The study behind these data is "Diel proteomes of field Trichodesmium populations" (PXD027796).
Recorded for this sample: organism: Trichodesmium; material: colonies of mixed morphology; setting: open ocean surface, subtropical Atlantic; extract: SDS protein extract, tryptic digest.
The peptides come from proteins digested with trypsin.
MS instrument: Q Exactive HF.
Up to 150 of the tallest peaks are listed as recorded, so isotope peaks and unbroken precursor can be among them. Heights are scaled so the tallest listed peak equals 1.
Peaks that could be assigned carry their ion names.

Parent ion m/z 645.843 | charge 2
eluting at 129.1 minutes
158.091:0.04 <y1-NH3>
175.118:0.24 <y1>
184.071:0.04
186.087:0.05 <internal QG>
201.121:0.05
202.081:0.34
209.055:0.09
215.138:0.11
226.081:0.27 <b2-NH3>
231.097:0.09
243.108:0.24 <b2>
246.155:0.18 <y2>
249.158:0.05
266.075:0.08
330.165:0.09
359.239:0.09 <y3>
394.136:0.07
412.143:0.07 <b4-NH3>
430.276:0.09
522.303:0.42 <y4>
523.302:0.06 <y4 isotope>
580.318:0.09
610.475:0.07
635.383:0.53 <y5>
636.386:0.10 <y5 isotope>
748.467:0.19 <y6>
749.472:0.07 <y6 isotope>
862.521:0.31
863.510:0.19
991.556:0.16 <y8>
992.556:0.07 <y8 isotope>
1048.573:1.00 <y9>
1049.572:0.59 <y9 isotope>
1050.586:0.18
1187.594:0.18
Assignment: NQGENLLYLAR (0.99)
Elemental formula: C56H91N17O18 | Theoretical neutral mass: 1289.6728 Da | Intensity explained: 67% | Bond coverage: 8 of 10 | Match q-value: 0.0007 | Neutral mass: 1289.671 Da | Residues whose order the peaks leave open: N1-Q2, E4-N5